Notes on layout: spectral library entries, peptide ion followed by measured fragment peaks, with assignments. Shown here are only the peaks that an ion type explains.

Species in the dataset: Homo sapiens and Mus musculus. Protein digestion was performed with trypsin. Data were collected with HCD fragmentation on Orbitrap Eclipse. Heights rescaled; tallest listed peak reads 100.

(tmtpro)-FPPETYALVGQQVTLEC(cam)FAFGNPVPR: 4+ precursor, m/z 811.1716
120.081|49.5 imm(F)
136.075|73.0 imm(Y)
175.119|10.0 y1
186.087|11.0 int. GQ
255.145|18.9 y2-NH3
272.172|29.5 y2
305.214|14.6 cleaved tag
314.146|11.7 int. GQQ
324.155|7.4 int. PPE
424.288|8.9 a1
425.204|7.4 int. PPET
452.283|100.0 b1
468.293|29.9 y4
549.336|10.5 b2
582.335|12.1 y5
639.358|34.5 y6
659.304|7.4 int. PPETYA
775.431|28.0 b4
786.426|37.7 y7
857.463|32.9 y8
858.468|60.7 b5-H2O
876.478|51.9 b5
1004.531|20.5 y9
1110.579|18.3 b7
1164.562|22.4 y10
1223.664|10.1 b8
1293.605|20.0 y11
1322.732|7.4 b9
1406.689|8.8 y12
1507.737|20.5 y13
Est. probability: 0.99

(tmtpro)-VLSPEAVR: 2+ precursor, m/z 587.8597
158.092|19.2 y1-NH3
175.119|100.0 y1
257.161|13.6 y2-NH3
298.140|31.5 int. PEA
305.215|56.8 cleaved tag
314.135|10.1 int. SPE
328.199|13.0 y3-NH3
345.225|49.9 y3
376.289|17.8 a1
385.173|11.4 int. SPEA
397.209|14.0 int. PEAV
404.284|43.4 b1
517.368|24.1 b2
554.294|38.1 y5-NH3
571.321|22.5 y5
604.400|64.6 b3
641.327|14.2 y6-NH3
658.353|18.9 y6
771.437|39.2 y7
830.496|34.8 b5
901.534|22.5 b6
Est. probability: 0.99

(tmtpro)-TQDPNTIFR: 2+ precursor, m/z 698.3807
120.081|1.2 imm(F)
158.092|1.7 y1-NH3
175.119|9.1 y1
212.103|4.5 int. PN
295.140|4.4 int. PNT-H2O
305.161|3.9 y2-NH3
313.151|8.7 int. PNT
322.187|2.4 y2
406.262|3.0 b1
426.235|2.7 int. PNTI
435.271|1.9 y3
534.320|2.7 b2
536.319|1.7 y4
573.302|1.0 int. PNTIF
633.335|2.2 y5-NH3
649.347|21.0 b3
729.403|3.2 y6-H2O
730.388|7.2 y6-NH3
747.414|100.0 y6
845.414|1.3 y7-NH3
860.442|2.1 b5
862.439|1.1 y7
943.478|1.7 b6-H2O
961.489|1.8 b6
Est. probability: 0.99

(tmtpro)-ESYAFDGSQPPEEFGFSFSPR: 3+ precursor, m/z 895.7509
120.081|60.3 imm(F)
136.075|14.1 imm(Y)
175.119|12.1 y1
195.113|8.5 int. PP
199.107|28.1 int. PE-CO
227.102|36.4 int. PE
235.108|7.9 int. YA
255.145|19.8 y2-NH3
263.102|20.0 int. FD
272.171|14.0 y2
305.214|9.3 cleaved tag
324.155|12.5 int. PPE
356.145|26.2 int. PEE
359.204|18.1 y3
406.262|6.9 a1
434.257|36.8 b1
453.198|17.1 int. PPEE
503.279|10.9 b2-H2O
506.272|8.1 y4
521.289|47.4 b2
593.304|21.2 y5
650.304|6.4 y11++
656.357|26.2 a3
666.342|10.9 b3-H2O
684.352|74.3 b3
698.830|20.1 y12++
727.393|12.9 a4
740.373|10.6 y6
755.388|100.0 b4
797.393|32.6 y7
874.462|7.0 a5
902.456|16.5 b5
944.461|42.7 y8
1017.483|28.0 b6
1073.504|34.5 y9
1143.526|9.0 b8-H2O
1161.538|9.2 b8
1184.535|6.8 y10-H2O
1202.546|30.8 y10
1289.595|7.0 b9
1299.599|69.3 y11
1379.631|9.1 y12-NH3
1396.651|74.5 y12
Est. probability: 0.99

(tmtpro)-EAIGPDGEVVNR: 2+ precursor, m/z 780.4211
158.092|3.5 y1-NH3
175.119|18.2 y1
187.071|2.2 int. GE
213.087|3.7 int. PD
214.119|2.0 int. VN
270.108|7.9 int. GPD
272.135|8.9 y2-NH3
286.140|5.4 int. GEV
289.162|4.2 y2
305.215|4.7 cleaved tag
327.130|3.4 int. GPDG
371.204|3.6 y3-NH3
388.230|3.9 y3
399.151|5.3 int. PDGE
406.263|4.7 a1
434.257|23.3 b1
477.299|5.1 a2
487.299|16.8 y4
498.219|2.7 int. PDGEV
505.294|22.5 b2
590.384|4.8 a3
618.378|21.0 b3
656.336|6.6 y6-NH3
673.362|100.0 y6
675.400|9.8 b4
771.363|4.1 y7-NH3
885.441|5.9 y8
887.479|7.7 b6
925.435|4.7 y9-NH3
942.463|15.7 y9
944.500|2.2 b7
1055.547|8.2 y10
1073.542|9.7 b8
1126.584|21.5 y11
1172.609|3.6 b9
Est. probability: 0.99